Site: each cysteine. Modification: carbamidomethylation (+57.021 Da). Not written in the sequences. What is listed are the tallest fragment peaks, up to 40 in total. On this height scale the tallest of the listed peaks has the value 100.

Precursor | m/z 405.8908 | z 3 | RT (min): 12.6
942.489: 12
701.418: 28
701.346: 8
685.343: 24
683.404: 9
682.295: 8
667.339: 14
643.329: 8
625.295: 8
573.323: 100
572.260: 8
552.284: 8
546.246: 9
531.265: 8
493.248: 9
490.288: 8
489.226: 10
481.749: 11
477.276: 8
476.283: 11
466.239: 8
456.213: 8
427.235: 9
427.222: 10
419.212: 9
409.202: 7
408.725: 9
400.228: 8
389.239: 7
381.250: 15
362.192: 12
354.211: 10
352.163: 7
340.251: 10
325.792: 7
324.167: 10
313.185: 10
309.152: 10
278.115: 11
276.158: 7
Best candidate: IAAGSDKPSLEK
Probability: 99%
Modifications: none | Calculated monoisotopic mass: 1214.6507 Da | Error: -0.1 ppm | Share of listed intensity explained: 41% | Bond coverage: 6 of 11 | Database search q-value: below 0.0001 | From protein: Pyruvate, phosphate dikinase (ppdK, Q57EM2) | Position in protein: 300-311 | Neutral mass: 1214.651 Da | Order not shown by the fragments: I1-G4, P8-S9, E11-K12
Annotation: 276.158 (y2), 389.239 (y3), 573.323 (y5), 701.418 (y6), 408.725 (y7^2), 313.185 (b4), 643.329 (b7), 683.404 (y6-H2O), 942.489 (y9-H2O), 362.192 (b8-NH3^2)

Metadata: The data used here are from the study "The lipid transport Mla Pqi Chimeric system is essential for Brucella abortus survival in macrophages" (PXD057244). Organism: Brucella abortus. Recorded for this sample: material: cell lysate; extract: Strep-tag affinity pull-down of MpcA (MagStrep XT beads). Peptides were generated by digestion with trypsin. Instrument: timsTOF Pro.